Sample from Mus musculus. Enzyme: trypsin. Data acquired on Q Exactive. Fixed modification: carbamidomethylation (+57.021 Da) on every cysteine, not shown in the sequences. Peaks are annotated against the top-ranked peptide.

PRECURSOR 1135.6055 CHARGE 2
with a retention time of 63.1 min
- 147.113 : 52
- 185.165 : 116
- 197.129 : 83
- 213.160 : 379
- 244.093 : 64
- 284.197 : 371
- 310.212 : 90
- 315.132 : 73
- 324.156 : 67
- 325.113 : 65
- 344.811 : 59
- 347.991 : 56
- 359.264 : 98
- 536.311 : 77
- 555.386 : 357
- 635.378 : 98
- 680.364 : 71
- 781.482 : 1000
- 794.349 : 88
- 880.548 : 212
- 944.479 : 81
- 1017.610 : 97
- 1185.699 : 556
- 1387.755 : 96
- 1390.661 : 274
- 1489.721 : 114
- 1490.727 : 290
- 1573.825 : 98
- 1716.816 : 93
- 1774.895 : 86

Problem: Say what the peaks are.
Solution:
147.113: y1
185.165: a2
197.129: internal-VP
213.160: b2
244.093: internal-NE
284.197: b3
310.212: internal-PVL
315.132: internal-NEA
324.156: internal-PEP
359.264: y3
536.311: internal-PEPVL
555.386: y5
635.378: internal-PEPVLV
680.364: b7-NH3
781.482: y7
880.548: y8
944.479: y18++
1017.610: y9
1185.699: y11
1387.755: y13
1390.661: b14
1489.721: b15
1573.825: y15

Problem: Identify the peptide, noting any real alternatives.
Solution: VLAVNEAGESDPAHVPEPVLVK (prob. 0.99)

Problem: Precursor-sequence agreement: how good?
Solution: By calculation the m/z is 1135.6050, which means an error of +0.5 ppm.

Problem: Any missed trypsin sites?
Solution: Count: 0.

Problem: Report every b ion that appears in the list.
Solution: b2, b3, b14 and b15.